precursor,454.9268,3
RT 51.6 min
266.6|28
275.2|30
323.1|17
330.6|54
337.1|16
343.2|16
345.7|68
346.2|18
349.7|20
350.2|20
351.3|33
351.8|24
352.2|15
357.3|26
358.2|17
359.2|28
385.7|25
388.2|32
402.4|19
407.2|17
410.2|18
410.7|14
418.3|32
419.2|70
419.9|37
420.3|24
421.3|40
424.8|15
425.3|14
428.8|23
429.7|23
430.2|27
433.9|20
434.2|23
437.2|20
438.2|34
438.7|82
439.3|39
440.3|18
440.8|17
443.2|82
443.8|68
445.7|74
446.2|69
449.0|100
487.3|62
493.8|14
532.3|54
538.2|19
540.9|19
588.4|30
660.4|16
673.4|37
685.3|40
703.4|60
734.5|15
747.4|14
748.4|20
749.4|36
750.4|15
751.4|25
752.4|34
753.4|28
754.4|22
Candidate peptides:
1. [TMTpro]-NIQDTGAALR | 99%
Calculated monoisotopic mass: 1361.7588 Da
Matched intensity: 26%
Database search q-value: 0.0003
Neutral mass: 1361.759 Da
Order not fixed by the main ion series: A8-R10
Identified fragments: 359.2 y3 | 419.2 b1 | 430.2 y4 | 438.7 b5++ | 449.0 p-H2O+++ | 487.3 y5 | 532.3 b2 | 588.4 y6 | 660.4 b3 | 703.4 y7 | 747.4 a4

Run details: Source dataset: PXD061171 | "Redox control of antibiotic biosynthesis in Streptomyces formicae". The sample analysed here came from Streptomyces formicae. Conditions of this sample: material: whole-cell biomass; medium: SFM agar; time: 5 days growth. The digest was prepared with trypsin. The instrument in this experiment was Orbitrap Eclipse; ions were fragmented by CID. Fragment tolerance: 0.5 m/z.